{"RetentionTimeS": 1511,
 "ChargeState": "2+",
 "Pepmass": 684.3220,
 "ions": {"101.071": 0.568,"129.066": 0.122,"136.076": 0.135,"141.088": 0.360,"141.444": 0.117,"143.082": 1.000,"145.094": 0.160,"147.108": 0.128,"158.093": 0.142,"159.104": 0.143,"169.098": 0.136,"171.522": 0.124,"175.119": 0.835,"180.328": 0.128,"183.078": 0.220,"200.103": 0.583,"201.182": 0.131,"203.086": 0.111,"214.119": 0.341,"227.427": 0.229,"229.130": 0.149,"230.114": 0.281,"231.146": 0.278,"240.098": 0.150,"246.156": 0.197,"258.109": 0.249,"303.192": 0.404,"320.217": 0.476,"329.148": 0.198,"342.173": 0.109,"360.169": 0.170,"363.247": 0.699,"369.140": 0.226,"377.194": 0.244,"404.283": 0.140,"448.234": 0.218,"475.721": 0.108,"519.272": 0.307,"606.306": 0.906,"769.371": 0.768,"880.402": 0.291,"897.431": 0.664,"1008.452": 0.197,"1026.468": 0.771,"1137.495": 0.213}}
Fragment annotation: 175.119 [y1] | 246.156 [y2] | 377.194 [y3] | 448.234 [y4] | 519.272 [y5] | 606.306 [y6] | 769.371 [y7] | 897.431 [y8] | 1026.468 [y9] | 143.082 [b2] | 214.119 [b3] | 342.173 [b4] | 158.093 [y1-NH3] | 229.130 [y2-NH3] | 360.169 [y3-NH3] | 880.402 [y8-NH3] | 1008.452 [y9-H2O] | 1137.495 [y10-NH3] | 200.103 [int AQ] | 203.086 [int AM] | 230.114 [int SAA] | 240.098 [int QE-H2O] | 258.109 [int QE] | 329.148 [int AQE] | 101.071 [imm. Q] | 136.076 [imm. Y]
Hits: {"AAAQEQYSAAMAR": 0.99}
PTMs: none | Calculated monoisotopic mass: 1366.6299 Da | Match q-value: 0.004 | Precursor neutral mass: 1366.629 Da

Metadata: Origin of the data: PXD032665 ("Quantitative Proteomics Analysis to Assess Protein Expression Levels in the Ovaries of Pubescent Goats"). Sample origin: Capra hircus. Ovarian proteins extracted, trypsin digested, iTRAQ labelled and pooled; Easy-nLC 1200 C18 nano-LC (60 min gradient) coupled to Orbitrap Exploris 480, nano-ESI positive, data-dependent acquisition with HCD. Sample details: strain: Anhui white goat; material: ovary; itraq mix: prepubertal and pubertal ovaries. Proteins were cut into peptides with trypsin.